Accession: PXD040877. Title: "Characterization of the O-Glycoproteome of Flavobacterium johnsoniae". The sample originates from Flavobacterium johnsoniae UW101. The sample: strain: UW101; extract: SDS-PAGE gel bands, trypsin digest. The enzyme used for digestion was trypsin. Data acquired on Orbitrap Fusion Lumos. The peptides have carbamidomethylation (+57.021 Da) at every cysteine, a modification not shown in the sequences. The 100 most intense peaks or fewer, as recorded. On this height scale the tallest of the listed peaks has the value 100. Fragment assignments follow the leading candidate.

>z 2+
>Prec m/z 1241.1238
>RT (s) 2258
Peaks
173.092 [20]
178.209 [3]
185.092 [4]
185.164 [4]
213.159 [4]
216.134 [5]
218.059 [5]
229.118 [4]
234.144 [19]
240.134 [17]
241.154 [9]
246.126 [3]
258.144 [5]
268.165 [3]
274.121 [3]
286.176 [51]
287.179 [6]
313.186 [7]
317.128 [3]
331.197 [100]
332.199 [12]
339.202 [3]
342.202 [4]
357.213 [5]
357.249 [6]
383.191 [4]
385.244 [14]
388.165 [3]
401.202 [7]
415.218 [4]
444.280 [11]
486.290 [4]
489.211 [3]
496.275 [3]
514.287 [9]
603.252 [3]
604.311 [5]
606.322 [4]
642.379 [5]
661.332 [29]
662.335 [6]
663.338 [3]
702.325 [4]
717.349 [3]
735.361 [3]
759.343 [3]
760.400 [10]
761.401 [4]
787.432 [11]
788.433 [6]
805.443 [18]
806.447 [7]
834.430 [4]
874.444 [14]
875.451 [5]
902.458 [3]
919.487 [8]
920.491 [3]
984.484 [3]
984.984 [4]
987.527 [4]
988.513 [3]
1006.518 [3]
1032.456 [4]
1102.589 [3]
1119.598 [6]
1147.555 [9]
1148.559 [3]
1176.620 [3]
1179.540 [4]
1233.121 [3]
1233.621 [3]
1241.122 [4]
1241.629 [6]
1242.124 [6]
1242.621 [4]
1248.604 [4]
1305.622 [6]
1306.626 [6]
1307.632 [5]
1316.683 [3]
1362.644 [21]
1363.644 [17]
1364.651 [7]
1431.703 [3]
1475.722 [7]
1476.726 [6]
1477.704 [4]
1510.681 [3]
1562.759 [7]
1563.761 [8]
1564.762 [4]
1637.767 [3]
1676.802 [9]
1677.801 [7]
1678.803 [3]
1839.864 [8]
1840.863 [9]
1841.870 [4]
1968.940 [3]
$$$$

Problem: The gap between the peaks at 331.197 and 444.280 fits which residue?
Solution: Difference 113.083, in line with leucine or isoleucine (L/I) (residue mass 113.084).

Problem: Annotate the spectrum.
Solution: 234.144 (y2), 331.197 (y3), 444.280 (y4), 604.311 (y5), 661.332 (y6), 760.400 (y7), 874.444 (y8), 987.527 (y9), 1147.555 (y10), 1248.604 (y11), 1305.622 (y12), 1362.644 (y13), 1475.722 (y14), 1562.759 (y15), 1676.802 (y16), 1839.864 (y17), 984.484 (y18 2+), 173.092 (b2), 286.176 (b3), 385.244 (b4), 514.287 (b5), 642.379 (b6), 805.443 (b7), 919.487 (b8), 1006.518 (b9), 1119.598 (b10), 1176.620 (b11), 216.134 (y2-H2O), 313.186 (y3-H2O), 268.165 (b3-H2O), 496.275 (b5-H2O), 787.432 (b7-H2O), 902.458 (b8-NH3), 988.513 (b9-H2O), 1316.683 (b13-H2O), 1477.704 (b14-NH3), 357.249 (a4), 486.290 (a5), 1241.122 (precursor 2+), 185.092 (int. PS), 185.164 (int. IV-CO), 213.159 (int. IV), 218.059 (int. GC), 229.118 (int. VE), 240.134 (int. EK-H2O), 246.126 (int. CL-CO), 258.144 (int. EK), 274.121 (int. CL), 317.128 (int. VGC), 339.202 (int. VEK-H2O), 342.202 (int. IVE), 357.213 (int. VEK), 388.165 (int. CLN), 489.211 (int. TCLN), 287.179 (b3 isotope), 332.199 (y3 isotope), 662.335 (y6 isotope), 663.338 (y6 2nd isotope), 761.401 (y7 isotope), 788.433 (b7-H2O isotope), 806.447 (b7 isotope), 875.451 (y8 isotope), 920.491 (b8 isotope), 984.984 (y18 2+ isotope), 1148.559 (y10 isotope), 1241.629 (precursor 2+ isotope), 1242.124 (precursor 2+ 2nd isotope), 1242.621 (precursor 2+ 3rd isotope), 1306.626 (y12 isotope), 1307.632 (y12 2nd isotope), 1363.644 (y13 isotope), 1364.651 (y13 2nd isotope), 1476.726 (y14 isotope), 1563.761 (y15 isotope), 1564.762 (y15 2nd isotope), 1677.801 (y16 isotope), 1678.803 (y16 2nd isotope), 1840.863 (y17 isotope), 1841.870 (y17 2nd isotope)

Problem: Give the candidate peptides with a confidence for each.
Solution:
#1 TAIVEKYNSLGGTCLNVGCIPSK (confidence 99%)

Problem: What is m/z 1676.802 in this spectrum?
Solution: That peak, m/z 1676.802, is y16: the last 16 residues (NSLGGTCLNVGCIPSK), charge 1+.

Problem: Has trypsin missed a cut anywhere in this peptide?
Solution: The chain stayed uncut after K6, which makes 1.